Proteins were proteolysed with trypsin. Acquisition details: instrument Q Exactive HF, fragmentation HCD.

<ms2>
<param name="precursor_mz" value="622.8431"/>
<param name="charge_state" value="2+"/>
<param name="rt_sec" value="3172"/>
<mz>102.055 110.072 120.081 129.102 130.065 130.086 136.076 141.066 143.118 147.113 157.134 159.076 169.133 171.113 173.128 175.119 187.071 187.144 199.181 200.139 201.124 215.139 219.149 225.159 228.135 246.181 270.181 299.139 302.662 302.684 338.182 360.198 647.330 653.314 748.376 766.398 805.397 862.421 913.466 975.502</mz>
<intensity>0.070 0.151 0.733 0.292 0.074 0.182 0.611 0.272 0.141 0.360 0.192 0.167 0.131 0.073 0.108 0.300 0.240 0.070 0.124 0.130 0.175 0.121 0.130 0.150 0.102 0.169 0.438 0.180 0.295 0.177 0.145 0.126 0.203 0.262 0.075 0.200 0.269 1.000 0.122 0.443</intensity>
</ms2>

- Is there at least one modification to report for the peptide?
  No, none.

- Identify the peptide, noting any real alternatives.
  VGILGGTGMVGQR (firm, 98%)

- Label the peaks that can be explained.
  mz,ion
175.119,y1
360.198,y3
647.330,y6
748.376,y7
805.397,y8
862.421,y9
975.502,y10
270.181,b3
129.102,a2
228.135,int(LGG)

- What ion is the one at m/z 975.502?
  The ion y10 gives the peak at m/z 975.502; it corresponds to the last 10 residues (LGGTGMVGQR), charge 1+.